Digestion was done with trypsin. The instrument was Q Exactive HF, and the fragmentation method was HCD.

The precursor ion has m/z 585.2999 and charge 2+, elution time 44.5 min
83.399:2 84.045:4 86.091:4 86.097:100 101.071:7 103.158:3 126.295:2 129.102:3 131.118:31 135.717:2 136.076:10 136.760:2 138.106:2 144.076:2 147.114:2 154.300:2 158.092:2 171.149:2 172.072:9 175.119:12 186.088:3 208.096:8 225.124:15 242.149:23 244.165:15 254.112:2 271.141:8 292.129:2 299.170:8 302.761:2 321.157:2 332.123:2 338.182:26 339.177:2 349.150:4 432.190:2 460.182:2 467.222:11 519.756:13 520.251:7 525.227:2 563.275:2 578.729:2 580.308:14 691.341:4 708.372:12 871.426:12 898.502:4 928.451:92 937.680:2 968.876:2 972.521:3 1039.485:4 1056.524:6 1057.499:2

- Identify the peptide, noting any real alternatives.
  IQGYQIEYR, almost certain, 99%

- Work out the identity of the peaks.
  86.097 immonium L/I | 928.451 y7 | 338.182 y2 | 242.149 b2 | 225.124 b2-NH3 | 580.308 y4 | 519.756 y8-H2O(2+) | 708.372 y5 | 175.119 y1 | 871.426 y6 | 467.222 y3 | 136.076 immonium Y | 299.170 b3 | 101.071 immonium Q | 520.251 y8-NH3(2+) | 691.341 y5-NH3 | 349.150 internal QGY | 84.045 immonium E-H2O | 1039.485 y8-NH3 | 186.088 internal QG | 563.275 y4-NH3 | 321.157 y2-NH3 | 158.092 y1-NH3 | 292.129 internal YQ

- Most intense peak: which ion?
  The m/z 86.097 peak is immonium L/I, meaning the immonium ion of leucine or isoleucine.